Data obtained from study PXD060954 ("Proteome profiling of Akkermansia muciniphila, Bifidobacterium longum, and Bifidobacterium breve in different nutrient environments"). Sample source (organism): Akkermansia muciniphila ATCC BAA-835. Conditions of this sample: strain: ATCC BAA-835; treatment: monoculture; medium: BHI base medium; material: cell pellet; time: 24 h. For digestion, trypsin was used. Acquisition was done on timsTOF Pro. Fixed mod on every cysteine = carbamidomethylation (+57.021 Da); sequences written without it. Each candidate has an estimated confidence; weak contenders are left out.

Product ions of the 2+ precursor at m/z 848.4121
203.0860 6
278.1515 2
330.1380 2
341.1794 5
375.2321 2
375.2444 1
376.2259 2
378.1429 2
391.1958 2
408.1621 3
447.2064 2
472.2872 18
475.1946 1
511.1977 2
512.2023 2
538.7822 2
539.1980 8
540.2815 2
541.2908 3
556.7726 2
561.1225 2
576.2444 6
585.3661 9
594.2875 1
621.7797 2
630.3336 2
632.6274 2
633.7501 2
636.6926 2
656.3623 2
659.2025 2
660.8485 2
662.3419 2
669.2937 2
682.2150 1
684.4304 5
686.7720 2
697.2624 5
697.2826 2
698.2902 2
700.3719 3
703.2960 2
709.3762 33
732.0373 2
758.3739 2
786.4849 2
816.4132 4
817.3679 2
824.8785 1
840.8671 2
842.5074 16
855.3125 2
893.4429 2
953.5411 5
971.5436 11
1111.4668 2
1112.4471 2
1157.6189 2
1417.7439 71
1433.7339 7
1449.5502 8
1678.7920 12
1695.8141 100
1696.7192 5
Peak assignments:
  375.2321 y3 +SLR
  472.2872 y4 +P
  585.3661 y5 +L
  684.4304 y6 +V
  842.5074 y8 +GT
  971.5436 y9 +E
  1157.6189 y10 +W
  660.8485 y11++ +Y
  1417.7439 y12 +P
  709.3762 y12++
  539.1980 b4
  1111.4668 b9
  953.5411 y9-H2O
  700.3719 y12-H2O++
  816.4132 parent-CH4SO++
  1695.8141 parent
  576.2444 internal PYWE
Proposed peptide: M(+15.99)MPYWEGTVLPSLR
ID confidence: low, 55%
Competing matches: MM(+15.99)PYWEGTVLPSLR [low, 45%]
Protein match: 2,3-bisphosphoglycerate-dependent phosphoglycerate mutase (gpmA, B2UQ72) | Residues: 159-172